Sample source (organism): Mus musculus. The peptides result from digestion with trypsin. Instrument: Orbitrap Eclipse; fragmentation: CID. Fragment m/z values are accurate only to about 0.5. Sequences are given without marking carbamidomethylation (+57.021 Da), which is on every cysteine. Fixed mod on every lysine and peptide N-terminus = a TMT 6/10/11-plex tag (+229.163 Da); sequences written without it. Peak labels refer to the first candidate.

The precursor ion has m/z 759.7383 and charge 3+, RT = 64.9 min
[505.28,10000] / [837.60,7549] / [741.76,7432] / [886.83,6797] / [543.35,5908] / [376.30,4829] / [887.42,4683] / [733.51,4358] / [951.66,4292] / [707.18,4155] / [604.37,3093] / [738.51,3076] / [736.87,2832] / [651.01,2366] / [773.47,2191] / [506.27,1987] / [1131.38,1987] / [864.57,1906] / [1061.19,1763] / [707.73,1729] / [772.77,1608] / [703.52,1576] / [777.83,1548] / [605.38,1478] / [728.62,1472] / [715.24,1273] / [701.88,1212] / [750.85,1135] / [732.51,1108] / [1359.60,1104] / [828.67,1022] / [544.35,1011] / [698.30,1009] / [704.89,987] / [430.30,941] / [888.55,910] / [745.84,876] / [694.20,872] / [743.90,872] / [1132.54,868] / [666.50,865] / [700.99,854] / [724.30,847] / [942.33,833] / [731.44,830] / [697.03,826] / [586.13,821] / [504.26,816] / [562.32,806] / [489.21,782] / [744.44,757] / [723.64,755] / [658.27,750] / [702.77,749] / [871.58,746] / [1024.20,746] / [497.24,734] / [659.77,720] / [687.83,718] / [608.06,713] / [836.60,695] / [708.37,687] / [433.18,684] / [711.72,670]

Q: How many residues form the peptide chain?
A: Residues: 16.

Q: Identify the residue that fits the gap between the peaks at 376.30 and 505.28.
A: The spacing of 128.98 matches glutamate (E), whose residue mass is 129.04.

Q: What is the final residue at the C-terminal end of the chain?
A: Lysine, written K.

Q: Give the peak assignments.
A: y1 (376.30), b2 (430.30), y6^2 (489.21), y2 (505.28), y2 iso1 (506.27), b3 (543.35), b3 iso1 (544.35), y3 (604.37), y3 iso1 (605.38), b10^2 (651.01), y9-H2O^2 (666.50), b11^2 (707.18), y4 (733.51), b12^2 (772.77), b13^2 (837.60), y5 (864.57), b14^2 (886.83), b15^2 (951.66)

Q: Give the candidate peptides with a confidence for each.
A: SLLPNSSQDELMEVEK, 0.99

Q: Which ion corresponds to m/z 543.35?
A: The signal at m/z 543.35 is annotated b3: the first 3 residues (SLL), charge 1+.